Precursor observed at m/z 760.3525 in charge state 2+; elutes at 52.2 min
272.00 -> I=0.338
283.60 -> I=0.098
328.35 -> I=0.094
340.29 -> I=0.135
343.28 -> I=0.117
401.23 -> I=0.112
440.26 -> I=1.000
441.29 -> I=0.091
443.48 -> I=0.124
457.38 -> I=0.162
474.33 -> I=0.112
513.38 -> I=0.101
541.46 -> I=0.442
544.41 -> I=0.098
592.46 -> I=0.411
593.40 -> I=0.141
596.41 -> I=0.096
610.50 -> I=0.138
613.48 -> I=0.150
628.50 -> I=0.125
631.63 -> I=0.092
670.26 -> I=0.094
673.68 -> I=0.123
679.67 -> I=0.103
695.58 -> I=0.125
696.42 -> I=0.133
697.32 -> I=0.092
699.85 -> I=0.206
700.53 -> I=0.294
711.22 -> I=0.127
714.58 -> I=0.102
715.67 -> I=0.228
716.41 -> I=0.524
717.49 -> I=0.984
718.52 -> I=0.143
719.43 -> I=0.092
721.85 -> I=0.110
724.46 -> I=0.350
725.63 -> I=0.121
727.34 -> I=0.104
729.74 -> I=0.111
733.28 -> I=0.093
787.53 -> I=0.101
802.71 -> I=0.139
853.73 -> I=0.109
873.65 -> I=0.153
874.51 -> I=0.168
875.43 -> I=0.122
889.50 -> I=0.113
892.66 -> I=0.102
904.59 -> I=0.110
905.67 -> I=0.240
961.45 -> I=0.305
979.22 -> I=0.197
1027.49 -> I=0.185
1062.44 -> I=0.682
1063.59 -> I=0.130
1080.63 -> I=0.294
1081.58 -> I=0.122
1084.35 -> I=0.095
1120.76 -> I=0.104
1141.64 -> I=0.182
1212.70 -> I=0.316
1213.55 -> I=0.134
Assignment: [Acetyl]-SAAAGGSSSSSSTPAPR, 0.99
Modified residues: acetylation on the N-terminus
Chemical formula: C59H98N20O27
Theoretical neutral mass: 1518.6910 Da
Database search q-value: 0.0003
Measured neutral mass: 1518.690 Da
Order not shown by the fragments: S1-G5, P14-R17
Ions assigned: y4 440.26; y5 541.46; y6 628.50; y7 715.67; y8 802.71; y9 889.50; y12 1120.76; b6 457.38; b7 544.41; b11 892.66; b13 1080.63; y6-H2O 610.50; b8-H2O 613.48; b9-H2O 700.53; b10-H2O 787.53; b11-H2O 874.51; b12-H2O 961.45; b13-H2O 1062.44; b3 or y2 272.00; b4 or y3 343.28; y4 13C 441.29; b11-H2O 13C 875.43; b13 13C 1081.58

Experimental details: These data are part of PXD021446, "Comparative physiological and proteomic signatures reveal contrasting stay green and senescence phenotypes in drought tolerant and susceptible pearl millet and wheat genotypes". The study's record names Triticum aestivum and [Pennisetum] glaucum subsp. monodii. Conditions of this sample: extract: total protein, SDS-PAGE pre-fractionated, in-gel tryptic digest. Enzymatic digestion was performed using trypsin. MS/MS on LTQ Orbitrap Elite, fragmentation by CID. Expect fragment mass errors of up to 0.5 m/z.